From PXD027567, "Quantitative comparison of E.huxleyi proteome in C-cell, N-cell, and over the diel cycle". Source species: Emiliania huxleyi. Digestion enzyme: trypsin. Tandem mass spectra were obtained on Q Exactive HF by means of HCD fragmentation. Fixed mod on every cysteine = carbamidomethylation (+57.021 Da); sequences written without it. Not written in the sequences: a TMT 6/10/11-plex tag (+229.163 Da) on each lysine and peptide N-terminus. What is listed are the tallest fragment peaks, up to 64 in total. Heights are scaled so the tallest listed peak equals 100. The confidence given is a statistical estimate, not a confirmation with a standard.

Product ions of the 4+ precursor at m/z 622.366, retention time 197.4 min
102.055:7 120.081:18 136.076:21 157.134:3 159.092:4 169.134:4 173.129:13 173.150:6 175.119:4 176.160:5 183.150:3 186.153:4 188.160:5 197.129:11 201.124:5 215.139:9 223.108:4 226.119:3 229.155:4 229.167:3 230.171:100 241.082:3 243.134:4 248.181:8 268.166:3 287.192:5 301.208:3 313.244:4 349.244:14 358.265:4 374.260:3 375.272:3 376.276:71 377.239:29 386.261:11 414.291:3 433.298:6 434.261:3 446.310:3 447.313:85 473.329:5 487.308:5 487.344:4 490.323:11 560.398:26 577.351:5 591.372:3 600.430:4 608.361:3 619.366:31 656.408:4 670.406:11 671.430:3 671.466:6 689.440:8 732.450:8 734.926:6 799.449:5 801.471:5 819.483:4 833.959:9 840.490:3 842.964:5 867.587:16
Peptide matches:
  FLELSYKEESIEIAK (confident, 99%)
Modifications: only the fixed ones | Formula: C107[13C]12H191N20[15N]3O33 | Monoisotopic mass: 2485.4288 Da | Matched intensity: 76% | Backbone bonds with an ion: 13 of 14 | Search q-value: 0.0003 | Species: Emiliania huxleyi | Neutral mass: 2485.435 Da
Ions assigned:
102.055 7 Imm-E
120.081 18 Imm-F
136.076 21 Imm-Y
157.134 3 ?
159.092 4 ?
169.134 4 ?
173.129 13 LS-28 internal
173.150 6 ?
175.119 4 ?
176.160 5 ?
183.150 3 ?
186.153 4 ?
188.160 5 ?
197.129 11 ?
201.124 5 LS internal
215.139 9 LE-28 internal
223.108 4 ?
226.119 3 ?
229.155 4 ?
229.167 3 ?
230.171 100 tag ion
241.082 3 ?
243.134 4 LE internal
248.181 8 ?
268.166 3 ?
287.192 5 ?
301.208 3 ?
313.244 4 ?
349.244 14 a1
358.265 4 y1-18
374.260 3 ?
375.272 3 ?
376.276 71 y1
377.239 29 b1
386.261 11 ?
414.291 3 ?
433.298 6 ?
434.261 3 ?
446.310 3 ?
447.313 85 y2
473.329 5 ?
487.308 5 KE internal
487.344 4 ?
490.323 11 b2
560.398 26 y3
577.351 5 ?
591.372 3 a3
600.430 4 ?
608.361 3 SYK internal
619.366 31 b3
656.408 4 ?
670.406 11 b7(2+)
671.430 3 y4-18
671.466 6 ?
689.440 8 y4
732.450 8 b4
734.926 6 b8(2+)
799.449 5 b9(2+)
801.471 5 b5-18
819.483 4 b5
833.959 9 b10-18(2+)
840.490 3 ?
842.964 5 b10(2+)
867.587 16 ?